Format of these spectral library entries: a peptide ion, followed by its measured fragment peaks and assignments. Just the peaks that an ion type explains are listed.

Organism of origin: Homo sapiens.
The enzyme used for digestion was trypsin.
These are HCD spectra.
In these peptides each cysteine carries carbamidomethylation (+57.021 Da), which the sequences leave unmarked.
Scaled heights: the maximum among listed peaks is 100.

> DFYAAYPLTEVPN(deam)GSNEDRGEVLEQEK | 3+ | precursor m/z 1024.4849
136.077 23 imm. Y
183.150 5 int. PL-CO
211.145 5 int. PL
231.099 4 int. TE
235.109 21 a2
261.126 4 int. YP
263.104 18 b2
283.146 4 int. FY-CO
306.147 11 int. YAA
311.142 7 int. FY
312.194 8 int. PLT
330.167 5 int. TEV
382.182 8 int. FYA
404.217 4 y3
426.169 32 b3
441.237 23 int. PLTE
469.209 4 a4
497.206 34 b4
533.262 5 y4
540.245 8 a5
550.231 4 b5-H2O
568.244 42 b5
646.343 4 y5
731.308 13 b6
795.380 12 y14^2
852.889 6 y15^2
892.412 8 y16-H2O^2
901.420 47 y16^2
950.956 11 y17^2
1015.481 7 y18^2
1066.003 11 y19^2
1087.590 6 y9
1122.537 4 y20^2
1162.068 10 y21-H2O^2
1171.073 100 y21^2
1244.093 4 y22-NH3^2
1252.612 22 y22^2
1288.124 11 y23^2
1589.748 13 y14
1784.813 4 y16-NH3
1801.833 18 y16
Confidence in the match: high

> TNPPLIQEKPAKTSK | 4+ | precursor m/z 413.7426
101.072 9 imm. Q
129.103 100 y1-H2O
130.087 13 y1-NH3
147.114 24 y1
188.104 8 a2
198.089 6 b2-H2O
199.073 18 b2-NH3
216.099 39 b2
234.147 8 y2
297.195 6 int. KPA
308.198 20 int. PPL
316.194 16 y6^2
335.194 12 y3
359.970 12 y13^4
360.222 8 y13^4 iso1
421.284 11 int. PPLI
447.274 25 y12^3
479.623 45 y13^3
499.788 15 y9-H2O^2
500.281 24 y9-NH3^2
534.332 8 y5
549.346 9 int. PPLIQ
565.336 17 y10^2
613.372 12 y6-H2O
621.880 9 y11^2
631.382 58 y6
661.401 8 y12-H2O^2
670.403 40 y12^2
678.387 16 int. PPLIQE
Confidence in the match: high